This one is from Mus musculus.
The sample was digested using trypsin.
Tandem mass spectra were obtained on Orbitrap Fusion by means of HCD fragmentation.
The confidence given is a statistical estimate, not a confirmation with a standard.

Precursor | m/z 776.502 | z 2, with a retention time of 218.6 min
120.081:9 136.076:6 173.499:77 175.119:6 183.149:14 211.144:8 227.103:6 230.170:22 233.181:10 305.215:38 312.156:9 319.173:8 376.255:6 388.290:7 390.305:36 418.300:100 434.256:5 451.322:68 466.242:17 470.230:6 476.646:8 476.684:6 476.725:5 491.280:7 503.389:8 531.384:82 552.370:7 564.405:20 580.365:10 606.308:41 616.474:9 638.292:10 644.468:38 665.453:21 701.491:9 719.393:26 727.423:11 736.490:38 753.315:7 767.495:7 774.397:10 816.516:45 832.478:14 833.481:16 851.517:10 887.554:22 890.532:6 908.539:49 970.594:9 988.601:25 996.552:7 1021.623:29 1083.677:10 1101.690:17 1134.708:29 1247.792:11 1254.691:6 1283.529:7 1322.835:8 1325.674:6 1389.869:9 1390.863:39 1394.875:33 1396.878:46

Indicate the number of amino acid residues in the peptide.
9 amino acid residues.

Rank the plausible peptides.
{"[TMTpro]-LIIGDATLK[TMTpro]": "99%"}

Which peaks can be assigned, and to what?
tag ion = 305.22, a1 = 390.31, b1 = 418.30, y1 = 451.32, a2 = 503.39, b2 = 531.38, y2 = 564.41, a3 = 616.47, b3 = 644.47, y3 = 665.45, b4 = 701.49, y4 = 736.49, p-H2O++ = 767.50, b5 = 816.52, y5 = 851.52, b6 = 887.55, y6-H2O = 890.53, y6 = 908.54, b7-H2O = 970.59, b7 = 988.60, y7 = 1021.62, b8-H2O = 1083.68, b8 = 1101.69, y8 = 1134.71

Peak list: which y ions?
y1, y2, y3, y4, y5, y6, y7 and y8.

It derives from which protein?
Dolichyl-diphosphooligosaccharide--protein glycosyltransferase subunit 2 (Rpn2, Q9DBG6), residues 483 to 491.

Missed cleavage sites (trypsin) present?
Zero.

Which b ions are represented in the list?
b1, b2, b3, b4, b5, b6, b7 and b8.